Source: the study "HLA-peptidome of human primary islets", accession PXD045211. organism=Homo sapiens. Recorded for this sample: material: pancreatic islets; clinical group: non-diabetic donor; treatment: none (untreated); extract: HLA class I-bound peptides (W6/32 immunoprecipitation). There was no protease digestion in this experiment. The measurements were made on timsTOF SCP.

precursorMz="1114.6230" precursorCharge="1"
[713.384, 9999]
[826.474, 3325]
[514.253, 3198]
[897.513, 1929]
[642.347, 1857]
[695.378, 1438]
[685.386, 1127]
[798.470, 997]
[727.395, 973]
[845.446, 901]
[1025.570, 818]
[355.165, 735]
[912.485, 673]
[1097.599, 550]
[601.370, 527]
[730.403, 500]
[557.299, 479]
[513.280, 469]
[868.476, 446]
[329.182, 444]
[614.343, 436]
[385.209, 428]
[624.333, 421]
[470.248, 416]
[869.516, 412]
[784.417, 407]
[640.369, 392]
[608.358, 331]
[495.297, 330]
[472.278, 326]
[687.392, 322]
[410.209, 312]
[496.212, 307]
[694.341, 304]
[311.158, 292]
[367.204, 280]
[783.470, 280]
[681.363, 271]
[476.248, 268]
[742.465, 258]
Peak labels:
329.182,int. EKA
385.209,b4
514.253,b5
601.370,y6
624.333,b6-H2O
642.347,b6
685.386,a7
695.378,b7-H2O
713.384,b7
730.403,y7
798.470,a8
826.474,b8
845.446,y8
869.516,a9
897.513,b9
1025.570,b10
1097.599,prec-NH3
Putative peptide: GLVDEKALAQA
How sure: firm
Runners-up: n/a
Mods: none
Chemical formula: C48H83N13O17
Calculated mass: 1113.6030 Da
Cleavages seen: 8 of 10
Neutral mass: 1113.616 Da
Stretches of unproven order: G1-V3